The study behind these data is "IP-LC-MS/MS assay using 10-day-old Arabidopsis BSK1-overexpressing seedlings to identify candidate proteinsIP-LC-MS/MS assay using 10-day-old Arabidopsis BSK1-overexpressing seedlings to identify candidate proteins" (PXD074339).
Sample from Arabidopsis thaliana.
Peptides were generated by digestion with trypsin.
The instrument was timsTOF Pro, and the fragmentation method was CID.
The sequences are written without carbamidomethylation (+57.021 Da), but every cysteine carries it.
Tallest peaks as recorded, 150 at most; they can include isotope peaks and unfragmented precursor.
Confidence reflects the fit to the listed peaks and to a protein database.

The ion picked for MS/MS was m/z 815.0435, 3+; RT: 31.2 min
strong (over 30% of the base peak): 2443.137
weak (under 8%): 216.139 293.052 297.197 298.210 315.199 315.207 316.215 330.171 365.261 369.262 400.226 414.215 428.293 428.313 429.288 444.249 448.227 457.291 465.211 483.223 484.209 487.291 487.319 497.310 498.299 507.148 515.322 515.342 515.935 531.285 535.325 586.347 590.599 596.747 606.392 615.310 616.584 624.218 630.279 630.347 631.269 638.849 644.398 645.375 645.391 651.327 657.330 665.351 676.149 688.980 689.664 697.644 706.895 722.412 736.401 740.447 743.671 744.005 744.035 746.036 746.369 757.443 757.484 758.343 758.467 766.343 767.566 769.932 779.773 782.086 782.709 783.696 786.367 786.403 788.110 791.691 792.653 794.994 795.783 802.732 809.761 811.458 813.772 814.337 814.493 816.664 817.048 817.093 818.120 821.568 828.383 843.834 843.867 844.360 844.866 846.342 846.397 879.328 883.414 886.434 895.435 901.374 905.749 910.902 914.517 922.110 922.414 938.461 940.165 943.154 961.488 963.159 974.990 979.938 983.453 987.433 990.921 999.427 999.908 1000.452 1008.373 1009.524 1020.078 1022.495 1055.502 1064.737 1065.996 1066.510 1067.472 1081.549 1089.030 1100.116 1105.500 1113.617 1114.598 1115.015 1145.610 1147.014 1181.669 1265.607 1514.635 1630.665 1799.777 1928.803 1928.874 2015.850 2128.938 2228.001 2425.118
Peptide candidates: {"SKVISELGDSAFEDQCGRCER": "90%"}
PTMs: only the fixed ones | Precursor neutral mass: 2442.109 Da | Residues whose order the peaks leave open: S1-K2, L7-D9, S10-R21
Fragment ions:
mz,ion
216.14,b2
297.20,b3-H2O
315.21,b3
330.17,internal-ISE
428.29,b4
497.31,b5-H2O
498.30,b5-NH3
515.32,b5
999.43,y17-H2O++
999.91,y17-NH3++
1105.50,y19-H2O++
1514.64,y12
1799.78,y15
1928.80,y16
2015.85,y17
2128.94,y18
2228.00,y19
2443.14,prec